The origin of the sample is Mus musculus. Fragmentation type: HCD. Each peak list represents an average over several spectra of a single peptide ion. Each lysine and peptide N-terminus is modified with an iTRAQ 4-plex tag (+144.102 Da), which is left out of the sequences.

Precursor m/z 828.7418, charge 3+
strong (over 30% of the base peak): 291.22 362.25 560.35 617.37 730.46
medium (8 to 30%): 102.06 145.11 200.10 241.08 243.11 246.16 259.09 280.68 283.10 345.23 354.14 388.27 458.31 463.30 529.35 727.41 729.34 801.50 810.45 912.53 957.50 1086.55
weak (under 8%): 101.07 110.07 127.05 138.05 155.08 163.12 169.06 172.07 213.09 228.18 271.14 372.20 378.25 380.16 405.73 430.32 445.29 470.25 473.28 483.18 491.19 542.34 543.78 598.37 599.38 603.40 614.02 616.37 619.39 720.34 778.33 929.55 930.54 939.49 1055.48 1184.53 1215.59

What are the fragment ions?
y1: 291.22
y2: 362.25
y3: 463.30
y4: 560.35
y4(2+): 280.68
y5: 617.37
y6: 730.46
y7: 801.50
y8: 929.55
b1: 246.16
b2: 345.23
b3: 458.31
b4: 529.35
b8: 1055.48
b9: 1184.53
y3-H2O: 445.29
y4-H2O: 542.34
y8-NH3: 912.53
b5-H3PO4: 598.37
b6-H3PO4: 727.41
b8-H3PO4: 957.50
b9-H3PO4: 1086.55
b10-H3PO4: 1215.59
a3: 430.32
int(GP): 155.08
int(GN): 172.07
int(AQ): 200.10
int(EE-H2O): 241.08
int(GNA): 243.11
int(EE): 259.09
int(AQA): 271.14
Q immonium: 101.07
E immonium: 102.06
whole tag: 145.11
y8 13C: 930.54

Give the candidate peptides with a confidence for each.
TVLAS(+79.97)ETEEEGNAQALGPTAK
Conf.: highly likely
Other candidates: TVLASET(+79.97)EEEGNAQALGPTAK (less likely)
The fragments leave the site open.

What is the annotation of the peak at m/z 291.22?
m/z 291.22 = y1; the last residue (K), charge 1+.